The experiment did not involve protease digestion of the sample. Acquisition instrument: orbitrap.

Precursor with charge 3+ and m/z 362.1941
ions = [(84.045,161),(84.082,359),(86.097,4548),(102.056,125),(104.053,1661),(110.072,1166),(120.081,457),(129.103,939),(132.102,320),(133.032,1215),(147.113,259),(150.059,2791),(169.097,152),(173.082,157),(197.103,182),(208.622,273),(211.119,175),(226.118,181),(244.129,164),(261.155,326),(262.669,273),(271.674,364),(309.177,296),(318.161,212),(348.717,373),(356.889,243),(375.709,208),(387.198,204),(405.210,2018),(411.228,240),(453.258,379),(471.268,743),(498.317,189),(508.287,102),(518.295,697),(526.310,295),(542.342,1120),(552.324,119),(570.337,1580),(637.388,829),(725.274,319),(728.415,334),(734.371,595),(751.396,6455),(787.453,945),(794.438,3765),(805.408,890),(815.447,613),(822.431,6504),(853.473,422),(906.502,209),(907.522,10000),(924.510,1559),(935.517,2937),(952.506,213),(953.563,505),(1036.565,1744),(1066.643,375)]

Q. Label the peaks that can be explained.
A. 150.059 [y1] | 261.155 [b4 2+] | 751.396 [b6] | 822.431 [b7] | 935.517 [b8] | 211.119 [b2-NH3] | 734.371 [b6-NH3] | 805.408 [b7-NH3] | 794.438 [a7] | 907.522 [a8] | 387.198 [internal RTE] | 84.045 [imm. E-H2O] | 86.097 [imm. L/I] | 102.056 [imm. E] | 104.053 [imm. M] | 110.072 [imm. H]

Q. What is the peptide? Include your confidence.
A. ARHRTEALM
Match probability: 99%

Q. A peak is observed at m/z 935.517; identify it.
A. The peak at m/z 935.517 is b8: the first 8 residues (ARHRTEAL), charge 1+.